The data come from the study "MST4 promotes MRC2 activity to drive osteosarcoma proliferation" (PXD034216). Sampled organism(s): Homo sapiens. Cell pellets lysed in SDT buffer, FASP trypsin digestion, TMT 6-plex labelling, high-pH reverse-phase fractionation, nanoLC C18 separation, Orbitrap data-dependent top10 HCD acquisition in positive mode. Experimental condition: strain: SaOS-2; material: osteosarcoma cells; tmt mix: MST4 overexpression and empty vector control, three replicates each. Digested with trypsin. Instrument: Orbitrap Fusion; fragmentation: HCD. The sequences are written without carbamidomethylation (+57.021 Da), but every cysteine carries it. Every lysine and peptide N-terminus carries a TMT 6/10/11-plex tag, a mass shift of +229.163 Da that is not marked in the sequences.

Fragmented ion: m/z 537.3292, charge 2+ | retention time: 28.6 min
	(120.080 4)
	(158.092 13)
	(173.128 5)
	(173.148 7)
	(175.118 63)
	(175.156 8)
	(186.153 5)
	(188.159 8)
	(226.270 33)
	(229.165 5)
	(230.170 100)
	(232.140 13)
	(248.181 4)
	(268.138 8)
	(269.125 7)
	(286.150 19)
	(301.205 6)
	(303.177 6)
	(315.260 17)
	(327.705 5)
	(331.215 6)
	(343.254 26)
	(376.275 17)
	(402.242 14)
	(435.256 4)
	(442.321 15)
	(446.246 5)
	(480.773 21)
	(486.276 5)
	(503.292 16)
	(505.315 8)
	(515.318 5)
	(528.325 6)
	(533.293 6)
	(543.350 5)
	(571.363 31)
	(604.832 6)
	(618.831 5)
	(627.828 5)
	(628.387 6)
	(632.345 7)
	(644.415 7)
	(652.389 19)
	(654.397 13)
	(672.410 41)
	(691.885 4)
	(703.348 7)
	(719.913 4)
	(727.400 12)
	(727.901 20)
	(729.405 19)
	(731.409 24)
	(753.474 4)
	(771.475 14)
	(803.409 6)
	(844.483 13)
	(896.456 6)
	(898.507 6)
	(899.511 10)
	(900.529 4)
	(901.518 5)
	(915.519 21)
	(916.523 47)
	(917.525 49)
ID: LVETVQR (confidence 99%)
Chemical formula: C44[13C]4H85N12[15N]O14; Calculated mass: 1072.6443 Da; Mass error: -0.5 ppm; Bonds covered: 6 of 6; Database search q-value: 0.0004; Precursor neutral mass: 1072.644 Da; Residues whose order the peaks leave open: none
Peak identities:
| m/z | ion |
|---|---|
| 175.118 | y(1) |
| 303.177 | y(2) |
| 402.242 | y(3) |
| 503.292 | y(4) |
| 731.409 | y(6) |
| 343.254 | b(1) |
| 442.321 | b(2) |
| 571.363 | b(3) |
| 672.410 | b(4) |
| 771.475 | b(5) |
| 158.092 | y(1)-17 |
| 286.150 | y(2)-17 |
| 654.397 | b(4)-18 |
| 753.474 | b(5)-18 |
| 315.260 | a(1) |
| 644.415 | a(4) |
| 528.325 | precursor-18^2+ |
| 230.170 | whole tag |